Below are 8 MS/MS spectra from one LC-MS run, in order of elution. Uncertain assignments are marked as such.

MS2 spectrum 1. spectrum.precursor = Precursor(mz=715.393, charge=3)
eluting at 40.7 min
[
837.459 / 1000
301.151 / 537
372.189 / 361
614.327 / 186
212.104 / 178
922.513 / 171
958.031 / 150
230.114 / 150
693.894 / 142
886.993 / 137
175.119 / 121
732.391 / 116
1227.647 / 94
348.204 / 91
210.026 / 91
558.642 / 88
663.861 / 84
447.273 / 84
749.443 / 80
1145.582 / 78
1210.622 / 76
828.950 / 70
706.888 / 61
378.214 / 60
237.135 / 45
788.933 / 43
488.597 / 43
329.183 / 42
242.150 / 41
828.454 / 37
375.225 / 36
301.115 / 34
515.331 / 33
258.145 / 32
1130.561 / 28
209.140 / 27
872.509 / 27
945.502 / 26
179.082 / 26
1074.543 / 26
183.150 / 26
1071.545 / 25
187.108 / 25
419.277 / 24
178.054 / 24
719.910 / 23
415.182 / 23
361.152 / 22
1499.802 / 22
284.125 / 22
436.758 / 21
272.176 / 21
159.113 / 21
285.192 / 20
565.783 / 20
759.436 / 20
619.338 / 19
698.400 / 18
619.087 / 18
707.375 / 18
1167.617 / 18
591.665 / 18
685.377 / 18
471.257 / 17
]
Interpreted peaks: 175.119 y1 +R; 872.509 y8; 436.758 y8 2+; 1227.647 y11 +PEE; 614.327 y11 2+; 663.861 y12 2+ +V; 732.391 y13 2+ +H; 788.933 y14 2+ +L; 837.459 y15 2+ +P; 886.993 y16 2+ +V; 922.513 y17 2+ +A; 958.031 y18 2+ +A; 230.114 b2 +[Carbamyl]-SV; 301.151 b3 +A; 372.189 b4 +A; 471.257 b5 +V; 1499.802 b15; 685.377 y6-NH3; 1210.622 y11-NH3; 828.454 y15-H2O 2+; 828.950 y15-NH3 2+; 212.104 b2-H2O; 209.140 int. HV-CO; 237.135 int. HV; 242.150 int. VAA; 348.204 int. PLH; 447.273 int. VPLH
Sequence: [Carbamyl]-SVAAVPLHVPEEGLGVNTRR (90%)
Modifications: carbamylation on the N-terminus; Formula: C92H154N30O29

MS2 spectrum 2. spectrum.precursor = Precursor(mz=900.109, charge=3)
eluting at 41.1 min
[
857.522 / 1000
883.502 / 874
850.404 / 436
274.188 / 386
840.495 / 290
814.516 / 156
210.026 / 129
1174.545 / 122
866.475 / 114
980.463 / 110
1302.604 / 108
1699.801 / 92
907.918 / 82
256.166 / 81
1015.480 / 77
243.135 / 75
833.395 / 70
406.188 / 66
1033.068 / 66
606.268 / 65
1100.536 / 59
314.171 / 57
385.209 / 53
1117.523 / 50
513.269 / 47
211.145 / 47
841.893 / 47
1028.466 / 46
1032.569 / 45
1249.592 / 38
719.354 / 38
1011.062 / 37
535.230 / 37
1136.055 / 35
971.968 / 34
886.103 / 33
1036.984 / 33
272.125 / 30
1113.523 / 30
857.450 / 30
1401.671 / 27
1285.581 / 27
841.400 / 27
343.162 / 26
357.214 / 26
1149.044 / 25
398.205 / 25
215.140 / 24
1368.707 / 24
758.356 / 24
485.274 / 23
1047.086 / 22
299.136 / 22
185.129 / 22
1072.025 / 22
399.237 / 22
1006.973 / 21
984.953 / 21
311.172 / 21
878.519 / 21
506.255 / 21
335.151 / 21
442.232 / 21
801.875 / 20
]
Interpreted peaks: -
Sequence: no peptide assigned

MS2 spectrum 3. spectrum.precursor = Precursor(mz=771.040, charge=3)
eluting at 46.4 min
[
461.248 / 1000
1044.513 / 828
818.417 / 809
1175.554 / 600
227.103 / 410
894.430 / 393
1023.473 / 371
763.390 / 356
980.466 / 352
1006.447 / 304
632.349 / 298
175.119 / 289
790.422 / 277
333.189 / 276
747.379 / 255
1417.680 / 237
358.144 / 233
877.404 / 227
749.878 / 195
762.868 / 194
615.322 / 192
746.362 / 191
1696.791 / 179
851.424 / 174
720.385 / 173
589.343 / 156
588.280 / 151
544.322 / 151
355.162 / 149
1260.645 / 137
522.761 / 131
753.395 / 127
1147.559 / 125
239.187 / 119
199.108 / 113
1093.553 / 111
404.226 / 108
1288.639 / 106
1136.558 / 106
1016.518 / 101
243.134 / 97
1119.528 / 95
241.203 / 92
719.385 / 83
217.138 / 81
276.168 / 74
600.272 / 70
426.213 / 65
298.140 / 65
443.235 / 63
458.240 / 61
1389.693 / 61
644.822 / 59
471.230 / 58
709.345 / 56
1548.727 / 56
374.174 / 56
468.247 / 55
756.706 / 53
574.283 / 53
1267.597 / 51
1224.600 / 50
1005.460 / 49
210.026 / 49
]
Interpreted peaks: 175.119 y1 +R; 276.168 y2 +T; 333.189 y3 +G; 404.226 y4 +A; 461.248 y5 +G; 632.349 y6 +K[Carbamyl]; 763.390 y7 +M; 894.430 y8 +M; 1023.473 y9 +E; 1136.558 y10 +I; 1267.597 y11 +M; 747.379 b6; 818.417 b7 +A; 458.240 b8 2+ +P; 1044.513 b9 +E; 522.761 b9 2+; 1175.554 b10 +M; 588.280 b10 2+; 1288.639 b11 +I; 644.822 b11 2+; 1417.680 b12 +E; 709.345 b12 2+; 1548.727 b13 +M; 443.235 y5-H2O; 615.322 y6-NH3; 746.362 y7-NH3; 877.404 y8-NH3; 1005.460 y9-H2O; 1006.447 y9-NH3; 1119.528 y10-NH3; 719.385 a6; 790.422 a7; 1016.518 a9; 1147.559 a10; 1260.645 a11; 1389.693 a12; 199.108 int. PE-CO; 227.103 int. PE; 243.134 int. IE; 298.140 int. APE; 358.144 int. PEM; 374.174 int. EMI; 471.230 int. REQG; 600.272 int. PEMIE
Sequence: LREQGYAPEMIEMMK[Carbamyl]GAGTR (90%)
Modifications: carbamylation on K15; Formula: C96H159N29O31S3

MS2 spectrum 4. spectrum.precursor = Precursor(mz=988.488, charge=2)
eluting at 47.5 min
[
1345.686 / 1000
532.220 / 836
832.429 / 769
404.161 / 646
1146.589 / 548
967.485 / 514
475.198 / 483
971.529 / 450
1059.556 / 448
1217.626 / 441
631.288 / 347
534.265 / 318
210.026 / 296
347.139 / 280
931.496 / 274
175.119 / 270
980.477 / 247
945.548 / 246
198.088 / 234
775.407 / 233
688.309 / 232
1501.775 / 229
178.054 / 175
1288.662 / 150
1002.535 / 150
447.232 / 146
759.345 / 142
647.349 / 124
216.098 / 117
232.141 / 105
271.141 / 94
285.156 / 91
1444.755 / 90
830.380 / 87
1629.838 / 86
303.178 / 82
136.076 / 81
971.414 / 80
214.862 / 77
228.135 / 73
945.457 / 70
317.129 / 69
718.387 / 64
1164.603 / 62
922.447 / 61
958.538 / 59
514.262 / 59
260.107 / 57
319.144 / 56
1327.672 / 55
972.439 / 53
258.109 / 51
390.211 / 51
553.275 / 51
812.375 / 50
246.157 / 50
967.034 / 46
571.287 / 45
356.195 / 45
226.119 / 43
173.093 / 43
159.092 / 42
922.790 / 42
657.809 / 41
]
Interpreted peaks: 175.119 y1 +R; 232.141 y2 +G; 303.178 y3 +A; 390.211 y4 +S; 447.232 y5 +G; 534.265 y6 +S; 647.349 y7 +I; 718.387 y8 +A; 775.407 y9 +G; 832.429 y10 +G; 931.496 y11 +V; 1002.535 y12 +A; 1059.556 y13 +G; 1146.589 y14 +S; 1217.626 y15 +A; 1288.662 y16 +A; 1345.686 y17 +G; 1444.755 y18 +V; 1501.775 y19 +G; 1629.838 y21 +GA; 216.098 b2 +[Carbamyl]-TA; 347.139 b3 +M; 404.161 b4 +G; 475.198 b5 +A; 532.220 b6 +G; 631.288 b7 +V; 688.309 b8 +G; 759.345 b9 +A; 830.380 b10 +A; 1327.672 y17-H2O; 198.088 b2-H2O; 812.375 b10-H2O; 319.144 a3; 228.135 int. AGV; 260.107 int. AMG; 285.156 int. GAGV; 317.129 int. MGAG
Sequence: [Carbamyl]-TAMGAGVGAASGAVGGAISGSAGR (90%)
Modifications: carbamylation on the N-terminus; Formula: C78H134N28O30S

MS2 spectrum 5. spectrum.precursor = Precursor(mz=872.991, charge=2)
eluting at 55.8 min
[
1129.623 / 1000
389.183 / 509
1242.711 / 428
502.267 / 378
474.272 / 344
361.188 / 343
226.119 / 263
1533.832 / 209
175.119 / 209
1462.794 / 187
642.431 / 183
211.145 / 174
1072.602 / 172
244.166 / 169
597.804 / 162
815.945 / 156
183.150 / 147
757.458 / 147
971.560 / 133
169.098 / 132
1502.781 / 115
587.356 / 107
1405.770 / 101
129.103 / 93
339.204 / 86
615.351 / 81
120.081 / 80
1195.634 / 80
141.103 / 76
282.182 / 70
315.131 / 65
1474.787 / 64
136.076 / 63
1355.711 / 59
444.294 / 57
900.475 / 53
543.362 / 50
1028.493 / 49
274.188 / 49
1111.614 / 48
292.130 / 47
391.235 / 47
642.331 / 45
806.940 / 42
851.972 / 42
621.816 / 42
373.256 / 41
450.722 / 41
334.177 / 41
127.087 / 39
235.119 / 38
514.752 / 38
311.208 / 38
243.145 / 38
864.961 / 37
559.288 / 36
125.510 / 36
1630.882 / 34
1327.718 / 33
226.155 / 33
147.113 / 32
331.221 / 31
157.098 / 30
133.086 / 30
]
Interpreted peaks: 175.119 y1 +R; 274.188 y2 +V; 373.256 y3 +V; 444.294 y4 +A; 543.362 y5 +V; 642.431 y6 +V; 757.458 y7 +D; 971.560 y9 +VD; 1072.602 y10 +T; 1129.623 y11 +G; 1242.711 y12 +I; 1405.770 y13 +Y; 1462.794 y14 +G; 1533.832 y15 +A; 1630.882 y16 +P; 815.945 y16 2+; 211.145 b2 +IP; 282.182 b3 +A; 339.204 b4 +G; 502.267 b5 +Y; 615.351 b6 +I; 1111.614 y11-H2O; 806.940 y16-H2O 2+; 183.150 a2; 311.208 a4; 474.272 a5; 587.356 a6; 141.103 int. PA-CO; 169.098 int. PA; 226.119 int. PAG; 292.130 int. AGY; 334.177 int. GYI; 389.183 int. PAGY; 559.288 int. PAGYIG; 136.076 imm Y
Sequence: IPAGYIGTVDDVVAVVR with an M+1 precursor (99%)
Modifications: none; Formula: C79H130N20O24

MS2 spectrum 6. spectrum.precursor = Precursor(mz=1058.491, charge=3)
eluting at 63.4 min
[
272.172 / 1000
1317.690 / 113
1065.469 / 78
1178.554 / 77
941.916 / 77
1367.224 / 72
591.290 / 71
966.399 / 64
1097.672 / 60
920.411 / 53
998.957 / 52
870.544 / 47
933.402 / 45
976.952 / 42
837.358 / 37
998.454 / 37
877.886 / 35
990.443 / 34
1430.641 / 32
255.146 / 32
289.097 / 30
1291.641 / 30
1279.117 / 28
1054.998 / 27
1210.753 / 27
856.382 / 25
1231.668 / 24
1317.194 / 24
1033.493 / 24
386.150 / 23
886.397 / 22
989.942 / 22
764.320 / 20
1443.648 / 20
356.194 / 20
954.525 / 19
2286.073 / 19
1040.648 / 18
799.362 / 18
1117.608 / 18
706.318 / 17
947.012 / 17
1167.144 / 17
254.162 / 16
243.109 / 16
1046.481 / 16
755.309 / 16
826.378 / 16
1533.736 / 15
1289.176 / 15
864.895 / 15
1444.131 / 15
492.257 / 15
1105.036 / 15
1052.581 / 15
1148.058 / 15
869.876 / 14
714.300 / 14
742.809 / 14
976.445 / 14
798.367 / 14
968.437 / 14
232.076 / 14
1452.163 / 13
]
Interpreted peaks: 272.172 y2 +PR; 591.290 y5 +GFD; 706.318 y6 +D; 837.358 y7 +M; 966.399 y8 +E; 1065.469 y9 +V; 1178.554 y10 +L; 1291.641 y11 +L; 1533.736 y13 +NQ; 232.076 b2 +[Carbamyl]-GM; 289.097 b3 +G; 386.150 b4 +P; 764.320 b13 2+; 877.886 b15 2+ +LN; 941.916 b16 2+ +Q; 998.454 b17 2+ +L; 1054.998 b18 2+ +L; 254.162 y2-H2O; 255.146 y2-NH3; 933.402 b16-NH3 2+; 989.942 b17-NH3 2+; 1046.481 b18-NH3 2+; 243.109 int. NQ; 356.194 int. LNQ; 990.443 b17-NH3 2+ M+1; 998.957 b17 2+ M+1
Sequence: [Carbamyl]-GMGPMTHEEREQTLNQLLVEMDGFDPR (85%) or anything else (15%)
Modifications: carbamylation on the N-terminus; Formula: C132H209N39O46S3

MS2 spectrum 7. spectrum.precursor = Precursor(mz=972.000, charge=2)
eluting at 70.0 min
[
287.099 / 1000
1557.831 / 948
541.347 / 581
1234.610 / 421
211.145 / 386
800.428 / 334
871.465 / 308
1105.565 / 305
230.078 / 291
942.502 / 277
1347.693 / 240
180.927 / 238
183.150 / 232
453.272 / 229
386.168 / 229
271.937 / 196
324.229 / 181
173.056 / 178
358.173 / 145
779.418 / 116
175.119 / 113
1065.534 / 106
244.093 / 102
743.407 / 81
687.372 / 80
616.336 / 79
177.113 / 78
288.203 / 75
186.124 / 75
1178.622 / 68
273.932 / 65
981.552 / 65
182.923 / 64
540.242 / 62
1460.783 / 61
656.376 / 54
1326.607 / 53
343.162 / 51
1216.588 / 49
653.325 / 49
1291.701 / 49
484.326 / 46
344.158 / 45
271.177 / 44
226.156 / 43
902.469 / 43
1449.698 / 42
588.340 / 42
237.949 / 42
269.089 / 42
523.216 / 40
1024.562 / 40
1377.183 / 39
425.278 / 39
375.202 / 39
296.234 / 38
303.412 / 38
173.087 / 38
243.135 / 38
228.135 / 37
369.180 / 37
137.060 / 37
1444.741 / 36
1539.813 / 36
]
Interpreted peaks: 288.203 y2 +RL; 484.326 y4 +PV; 541.347 y5 +G; 656.376 y6 +D; 743.407 y7 +S; 800.428 y8 +G; 871.465 y9 +A; 942.502 y10 +A; 1105.565 y11 +Y; 1234.610 y12 +E; 1347.693 y13 +I; 1460.783 y14 +L; 1557.831 y15 +P; 779.418 y15 2+; 173.056 b1 +[Carbamyl]-E; 230.078 b2 +G; 287.099 b3 +G; 386.168 b4 +V; 271.177 y2-NH3; 1216.588 y12-H2O; 1539.813 y15-H2O; 269.089 b3-H2O; 358.173 a4; 183.150 int. PL-CO; 211.145 int. PL; 243.135 int. IE; 324.229 int. PLI; 369.180 int. DGPV; 453.272 int. PLIE; 616.336 int. PLIEY; 687.372 int. PLIEYA
Sequence: [Carbamyl]-EGGVPLIEYAAGSDGPVRL (90%)
Modifications: carbamylation on the N-terminus; Formula: C85H135N23O29

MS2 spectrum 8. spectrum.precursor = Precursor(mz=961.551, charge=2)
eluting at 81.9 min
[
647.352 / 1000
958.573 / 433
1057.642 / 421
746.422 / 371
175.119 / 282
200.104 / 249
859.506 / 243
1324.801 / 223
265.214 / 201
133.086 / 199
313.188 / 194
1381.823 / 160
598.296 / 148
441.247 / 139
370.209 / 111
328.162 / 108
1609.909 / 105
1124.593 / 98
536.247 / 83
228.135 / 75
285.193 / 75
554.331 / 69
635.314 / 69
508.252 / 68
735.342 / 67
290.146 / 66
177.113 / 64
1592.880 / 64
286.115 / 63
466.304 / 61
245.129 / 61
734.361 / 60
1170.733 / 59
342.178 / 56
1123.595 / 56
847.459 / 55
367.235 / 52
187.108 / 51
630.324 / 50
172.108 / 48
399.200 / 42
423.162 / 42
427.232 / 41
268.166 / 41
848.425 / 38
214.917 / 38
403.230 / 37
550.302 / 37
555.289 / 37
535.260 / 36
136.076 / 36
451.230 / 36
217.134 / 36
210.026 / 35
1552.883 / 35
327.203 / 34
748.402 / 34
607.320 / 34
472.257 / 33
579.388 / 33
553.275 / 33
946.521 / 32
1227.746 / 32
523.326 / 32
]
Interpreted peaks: 175.119 y1 +R; 290.146 y2 +D; 403.230 y3 +I; 550.302 y4 +F; 647.352 y5 +P; 746.422 y6 +V; 859.506 y7 +I; 958.573 y8 +V; 1057.642 y9 +V; 1170.733 y10 +L; 1227.746 y11 +G; 1324.801 y12 +P; 1381.823 y13 +G; 1552.883 y15 +GN; 1609.909 y16 +G; 200.104 b2 +[Carbamyl]-GV; 313.188 b3 +I; 370.209 b4 +G; 427.232 b5 +G; 598.296 b7 +NG; 630.324 y5-NH3; 1592.880 y16-NH3; 734.361 b9-H2O; 735.342 b9-NH3; 848.425 b10-NH3; 946.521 b11-H2O; 172.108 a2; 285.193 a3; 217.134 int. PF-CO; 228.135 int. IGG; 245.129 int. PF; 268.166 int. PGL; 286.115 int. GGNG; 327.203 int. VIGG; 342.178 int. IGGN; 367.235 int. PGLV; 466.304 int. PGLVV; 579.388 int. PGLVVI
Sequence: [Carbamyl]-GVIGGNGPGLVVIVPFIDR (85%) or anything else (15%)
Modifications: carbamylation on the N-terminus; Formula: C88H144N24O24

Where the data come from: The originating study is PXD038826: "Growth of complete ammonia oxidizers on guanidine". Sample from Candidatus Nitrospira inopinata. Proteolytic enzyme: trypsin. The peptide ions were fragmented by HCD; the mass spectrometer was Q Exactive HF.